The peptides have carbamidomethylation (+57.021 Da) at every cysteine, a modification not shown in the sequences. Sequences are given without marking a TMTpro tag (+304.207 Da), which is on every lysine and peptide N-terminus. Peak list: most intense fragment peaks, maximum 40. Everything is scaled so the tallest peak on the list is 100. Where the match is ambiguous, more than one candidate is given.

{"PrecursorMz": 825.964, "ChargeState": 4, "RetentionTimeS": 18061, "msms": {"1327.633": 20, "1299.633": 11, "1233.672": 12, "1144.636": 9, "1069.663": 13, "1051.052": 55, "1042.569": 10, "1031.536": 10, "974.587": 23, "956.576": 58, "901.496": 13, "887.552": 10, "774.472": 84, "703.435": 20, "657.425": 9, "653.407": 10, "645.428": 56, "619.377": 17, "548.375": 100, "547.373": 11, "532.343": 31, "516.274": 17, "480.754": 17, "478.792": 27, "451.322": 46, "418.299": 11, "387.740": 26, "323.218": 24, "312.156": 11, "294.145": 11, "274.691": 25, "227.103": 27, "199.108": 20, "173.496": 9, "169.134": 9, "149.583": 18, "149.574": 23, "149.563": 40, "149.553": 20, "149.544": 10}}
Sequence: NLIELSLLPSDTGRPDVFSPAPEPK [high, 90%]
Monoisotopic mass: 3299.8262 Da
Bond coverage: 10 of 24
From protein: Protein RRP5 homolog (Pdcd11, Q6NS46)
Location: 1400-1424
Order not fixed by the main ion series: N1-L2, P9-D11, T12-A21, P22-E23
Matched peaks: 199.108 -> PE-CO internal, 227.103 -> PE internal, 274.691 -> y(2)++, 312.156 -> PDV internal, 387.740 -> y(4)++, 451.322 -> y(1), 532.343 -> b(2), 548.375 -> y(2), 645.428 -> b(3), 774.472 -> b(4), 887.552 -> b(5), 901.496 -> y(14)++, 956.576 -> b(6)-H2O, 974.587 -> b(6), 1051.052 -> y(17)++, 1069.663 -> b(7)-H2O

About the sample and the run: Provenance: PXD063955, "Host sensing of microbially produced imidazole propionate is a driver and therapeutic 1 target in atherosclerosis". The sample originates from Mus musculus. Proteolysis: trypsin. Spectra from Orbitrap Fusion, fragmentation method HCD.